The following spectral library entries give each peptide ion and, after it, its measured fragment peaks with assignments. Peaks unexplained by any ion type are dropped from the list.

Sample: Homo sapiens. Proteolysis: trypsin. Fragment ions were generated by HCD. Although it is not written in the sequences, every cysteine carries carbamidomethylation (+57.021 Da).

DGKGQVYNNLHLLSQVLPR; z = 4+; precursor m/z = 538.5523
110.073 26 H immonium
136.078 92 Y immonium
158.095 6 y1-NH3
175.122 42 y1
186.090 3 int(GQ)
216.101 6 int(SQ)
223.159 7 int(LH-CO)
229.098 10 int(NN)
251.154 14 int(LH)
255.149 25 y2-NH3
272.176 100 y2
278.118 8 int(YN)
283.144 11 b3-H2O
285.160 6 int(GQV)
301.155 3 b3
329.187 3 int(LSQ)
340.168 6 b4-H2O
342.182 6 int(NNL)
358.177 6 b4
364.239 6 int(LHL)
365.198 7 int(NLH)
368.235 6 y3-NH3
385.261 98 y3
468.228 2 b5-H2O
469.214 7 b5-NH3
478.284 3 int(NLHL)
479.246 8 int(NNLH)
484.332 96 y4
486.239 52 b5
531.835 3 y9^2+
557.314 7 a6
567.297 8 b6-H2O
568.287 9 b6-NH3
585.308 75 b6
595.364 13 y5-NH3
605.300 5 b11-NH3^2+
612.393 14 y5
613.809 7 b11^2+
670.355 6 b12^2+
670.856 8 b12^2+ iso1
682.401 12 y6-NH3
693.901 3 y12-NH3^2+
699.427 30 y6
702.422 10 y12^2+
726.890 6 b13^2+
727.397 7 b13^2+ iso1
748.376 9 b7
761.408 12 b14-H2O^2+
770.413 9 b14^2+
775.436 7 y13-NH3^2+
783.948 3 y13^2+
795.489 6 y7-NH3
812.512 28 y7
825.432 7 b15-H2O^2+
834.447 9 b15^2+
908.567 8 y8-NH3
925.598 26 y8
1045.633 3 y9-NH3
1062.661 14 y9
1072.516 2 b10-NH3
1089.549 11 b10
Match confidence: 99%

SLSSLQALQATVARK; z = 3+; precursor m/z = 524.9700
101.071 12 Q immonium
112.087 4 R-NH3 immonium
129.102 76 y1-H2O
130.086 17 y1-NH3
147.113 23 y1
173.128 100 a2
183.113 6 b2-H2O
201.123 28 b2
270.144 5 b3-H2O
303.213 16 y2
313.186 6 int(LQA)
426.270 4 int(LQAL)
574.370 6 y5
645.403 9 y6
773.463 12 y7
957.579 7 y9
Match confidence: 90%

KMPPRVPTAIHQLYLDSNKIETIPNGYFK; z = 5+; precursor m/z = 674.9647
101.071 5 Q immonium
110.071 18 H immonium
120.081 9 F immonium
129.102 100 y1-H2O
130.086 4 y1-NH3
136.075 14 Y immonium
147.113 7 y1
243.115 5 b2-NH3
260.142 9 b2
294.181 9 y2
363.183 6 y6^2+
452.923 14 b12^3+
490.618 8 b13^3+
514.266 6 y4
544.972 4 b14^3+
614.848 15 b11^2+
671.565 4 precursor-NH3^5+
671.765 10 precursor-NH3^5+ iso1
671.965 8 precursor-NH3^5+ iso2
672.160 9 precursor-NH3^5+ iso3
672.361 7 y17^3+
678.881 6 b12^2+
708.339 4 y6-NH3
725.362 68 y6
735.424 5 b13^2+
811.438 5 b21^3+
813.416 4 y14^2+
813.913 5 y14^2+ iso1
838.444 7 y7
869.955 6 y15^2+
939.494 15 y8
951.486 14 y16^2+
1008.030 7 y17^2+
1008.535 10 y17^2+ iso1
1031.550 4 b18^2+
1050.525 4 y9-H2O
1068.535 30 y9
1181.620 10 y10
Match confidence: 99%